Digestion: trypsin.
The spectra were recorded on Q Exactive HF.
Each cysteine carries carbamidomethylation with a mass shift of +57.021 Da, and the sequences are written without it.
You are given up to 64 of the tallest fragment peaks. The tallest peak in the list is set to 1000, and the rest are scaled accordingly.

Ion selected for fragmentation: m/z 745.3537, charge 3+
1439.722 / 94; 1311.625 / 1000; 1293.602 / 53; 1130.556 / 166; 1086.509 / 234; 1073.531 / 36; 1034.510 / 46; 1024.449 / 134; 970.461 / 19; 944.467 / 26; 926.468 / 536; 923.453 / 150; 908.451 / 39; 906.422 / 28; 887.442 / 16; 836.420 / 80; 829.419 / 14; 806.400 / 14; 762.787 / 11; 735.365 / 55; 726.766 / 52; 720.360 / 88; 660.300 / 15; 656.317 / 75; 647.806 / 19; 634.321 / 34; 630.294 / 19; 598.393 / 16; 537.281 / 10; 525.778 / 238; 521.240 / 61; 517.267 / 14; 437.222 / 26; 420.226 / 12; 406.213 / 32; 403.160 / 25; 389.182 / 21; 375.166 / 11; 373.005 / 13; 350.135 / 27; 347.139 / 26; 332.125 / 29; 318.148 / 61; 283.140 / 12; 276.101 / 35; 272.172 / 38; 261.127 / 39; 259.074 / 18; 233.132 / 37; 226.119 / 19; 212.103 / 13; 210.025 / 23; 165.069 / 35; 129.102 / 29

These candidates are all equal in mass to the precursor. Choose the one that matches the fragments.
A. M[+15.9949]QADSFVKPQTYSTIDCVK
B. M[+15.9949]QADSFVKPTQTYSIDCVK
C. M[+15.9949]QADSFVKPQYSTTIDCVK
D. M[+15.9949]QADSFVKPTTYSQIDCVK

Select C (M[+15.9949]QADSFVKPQYSTTIDCVK). Totals of matched b and y ions: 13 for A, 11 for B, 15 for C and 11 for D.

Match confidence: 99%
Fragment matches:
- y1-H2O+, 129.102
- b2-CH4SO+, 212.103
- int. PQ, 226.119
- b2-NH3+, 259.074
- y4++, 261.127
- b2+, 276.101
- b3-CH4SO+, 283.140
- int. DSF-H2O, 332.125
- b3+, 347.139
- int. DSF, 350.135
- y3-NH3+, 389.182
- y3+, 406.213
- y4+, 521.240
- y5+, 634.321
- y11-NH3++, 647.806
- b11++, 656.317
- y12++, 720.360
- y6+, 735.365
- y7+, 836.420
- y8-NH3+, 906.422
- y8+, 923.453
- y16++, 944.467
- y9+, 1086.509
- b11-H2O+, 1293.602
- b11+, 1311.625
- y12+, 1439.722